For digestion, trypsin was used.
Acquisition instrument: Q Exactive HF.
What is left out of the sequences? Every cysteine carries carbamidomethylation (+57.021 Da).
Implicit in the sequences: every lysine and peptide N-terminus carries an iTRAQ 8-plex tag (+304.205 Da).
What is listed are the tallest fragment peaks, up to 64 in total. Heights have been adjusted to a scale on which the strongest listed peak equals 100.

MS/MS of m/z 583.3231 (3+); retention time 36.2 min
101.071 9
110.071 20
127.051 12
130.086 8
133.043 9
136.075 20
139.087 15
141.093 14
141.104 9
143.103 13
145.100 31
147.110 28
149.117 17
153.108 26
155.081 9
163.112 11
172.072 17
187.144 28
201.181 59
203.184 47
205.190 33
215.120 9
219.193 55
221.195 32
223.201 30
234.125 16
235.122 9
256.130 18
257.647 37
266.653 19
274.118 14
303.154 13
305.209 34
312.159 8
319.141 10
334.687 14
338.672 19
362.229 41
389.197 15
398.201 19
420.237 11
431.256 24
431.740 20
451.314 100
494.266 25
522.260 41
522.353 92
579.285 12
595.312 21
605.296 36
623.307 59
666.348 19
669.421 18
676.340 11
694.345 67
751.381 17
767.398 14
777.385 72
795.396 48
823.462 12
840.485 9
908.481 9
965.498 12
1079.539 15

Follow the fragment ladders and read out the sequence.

The precursor m/z of 583.3231 at charge 3+ translates to a neutral mass of 1746.947 Da.

Take water plus a proton (19.018) as the start and read the y series from the C-terminus:
y1 451.314: +432.296 = K(+304.21)
y2 522.353: +71.039 = A
y3 669.421: +147.068 = F
y5 840.485: +171.064 = possibly G + N (order not shown)
Gap between the last y ion and the whole peptide (MH+): 907.47 = an unresolved gap

From a start of one proton (1.007), the b ions read from the N-terminal end:
b1 362.229: +361.222 = G with the terminal +304.21
b2 522.260: +160.031 = C(+57.02)
b3 623.307: +101.047 = T
b4 694.345: +71.038 = A
b5 795.396: +101.051 = T
b6 908.481: +113.085 = L/I
b7 965.498: +57.017 = G
b8 1079.539: +114.041 = N
Remaining mass between the last b ion and MH+ - H2O: 650.41 = an unresolved gap

The match is GCTATLGNFAK (calculated mass 1746.955 Da). Caveat: nothing in these steps tells L from I.

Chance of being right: 99%
Peaks accounted for: imm. C(cam) (133.043) | internal-GN (172.072) | whole tag (305.209) | b1 (362.229) | y1 (451.314) | a2 (494.266) | b2 (522.260) | y2 (522.353) | a3 (595.312) | b3-H2O (605.296) | b3 (623.307) | a4 (666.348) | y3 (669.421) | b4-H2O (676.340) | b4 (694.345) | a5 (767.398) | b5-H2O (777.385) | b5 (795.396) | y5-NH3 (823.462) | y5 (840.485) | b6 (908.481) | b7 (965.498) | b8 (1079.539)